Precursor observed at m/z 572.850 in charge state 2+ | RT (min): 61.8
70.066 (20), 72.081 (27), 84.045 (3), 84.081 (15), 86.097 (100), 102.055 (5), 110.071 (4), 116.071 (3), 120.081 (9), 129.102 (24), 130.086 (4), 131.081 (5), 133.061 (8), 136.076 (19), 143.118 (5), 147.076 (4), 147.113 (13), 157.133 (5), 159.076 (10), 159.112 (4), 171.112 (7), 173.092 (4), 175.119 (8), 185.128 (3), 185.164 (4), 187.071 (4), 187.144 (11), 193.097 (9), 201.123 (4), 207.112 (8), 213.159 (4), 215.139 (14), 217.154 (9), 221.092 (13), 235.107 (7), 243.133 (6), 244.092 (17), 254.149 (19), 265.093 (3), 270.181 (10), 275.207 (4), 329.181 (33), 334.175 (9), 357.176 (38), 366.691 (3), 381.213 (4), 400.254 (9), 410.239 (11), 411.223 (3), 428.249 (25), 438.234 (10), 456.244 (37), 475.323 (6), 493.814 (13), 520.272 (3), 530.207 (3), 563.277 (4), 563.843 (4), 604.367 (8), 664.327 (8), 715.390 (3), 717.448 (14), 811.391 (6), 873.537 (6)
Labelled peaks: [(147.11, "y1"), (275.21, "y2"), (475.32, "y4"), (604.37, "y5"), (717.45, "y6"), (873.54, "y8"), (493.81, "y9++"), (159.08, "b2"), (329.18, "b4"), (428.25, "b5"), (129.10, "y1-H2O"), (130.09, "y1-NH3"), (254.15, "b3-H2O"), (410.24, "b5-H2O"), (131.08, "a2"), (400.25, "a5"), (563.84, "parent-H2O++"), (143.12, "internal LG-CO"), (171.11, "internal LG"), (185.16, "internal VL-CO"), (187.14, "internal TL-CO"), (201.12, "internal SL"), (213.16, "internal VL"), (215.14, "internal TL"), (243.13, "internal LE"), (270.18, "internal LGV"), (72.08, "imm. V"), (84.05, "imm. E-H2O"), (84.08, "imm. K-NH3"), (86.10, "imm. L/I"), (102.06, "imm. E")]
Call: GTLGVLESLKK, firm, 99%
Modifications: none
Calculated mass: 1143.6863 Da
Explained intensity: 59%
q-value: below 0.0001
Organism: Cryptococcus neoformans
Probably mixed in: GYLFTTSAER [z=2] - y1 175.12, b2 221.09, b3 334.18, y5 563.28, y6 664.33, y7 811.39

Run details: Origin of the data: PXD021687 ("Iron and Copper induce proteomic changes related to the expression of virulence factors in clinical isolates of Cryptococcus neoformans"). Sample source (organism): Cryptococcus neoformans VNI. Conditions of this sample: strain: clinical isolate 2807 (VNI); material: cytoplasmic protein extract of yeast cells; medium: minimal medium. Protease for the digest: trypsin. Source instrument: Q Exactive HF.